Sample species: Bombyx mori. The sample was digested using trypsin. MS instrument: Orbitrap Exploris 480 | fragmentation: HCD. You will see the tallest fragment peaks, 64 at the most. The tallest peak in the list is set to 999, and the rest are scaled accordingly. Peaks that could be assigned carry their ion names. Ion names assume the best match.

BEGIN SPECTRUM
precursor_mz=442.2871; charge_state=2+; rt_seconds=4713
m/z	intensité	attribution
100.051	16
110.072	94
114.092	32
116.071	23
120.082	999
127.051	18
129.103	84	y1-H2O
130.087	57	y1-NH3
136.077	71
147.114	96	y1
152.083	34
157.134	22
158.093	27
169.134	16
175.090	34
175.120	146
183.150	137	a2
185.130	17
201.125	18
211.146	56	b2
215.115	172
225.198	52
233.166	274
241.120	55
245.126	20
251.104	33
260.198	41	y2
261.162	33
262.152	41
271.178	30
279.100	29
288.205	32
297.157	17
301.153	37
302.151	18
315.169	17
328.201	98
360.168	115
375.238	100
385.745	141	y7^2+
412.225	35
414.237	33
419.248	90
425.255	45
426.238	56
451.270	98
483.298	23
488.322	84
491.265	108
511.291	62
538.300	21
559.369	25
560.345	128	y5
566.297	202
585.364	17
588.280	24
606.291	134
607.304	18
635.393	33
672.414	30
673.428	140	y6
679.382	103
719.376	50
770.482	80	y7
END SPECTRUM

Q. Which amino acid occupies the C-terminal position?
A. Lysine, K.

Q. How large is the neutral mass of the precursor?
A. The expression (m/z − 1.00728) × 2 evaluates to 882.560 Da.

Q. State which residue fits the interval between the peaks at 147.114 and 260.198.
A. The gap equals 113.084 and corresponds to leucine or isoleucine (L/I), which has a residue mass of 113.084.

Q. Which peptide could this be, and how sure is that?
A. {"LPLSNVLK": "99%"}

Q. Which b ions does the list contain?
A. b2.

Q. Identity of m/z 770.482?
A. Assignment for m/z 770.482: y7, i.e. the last 7 residues (PLSNVLK), charge 1+.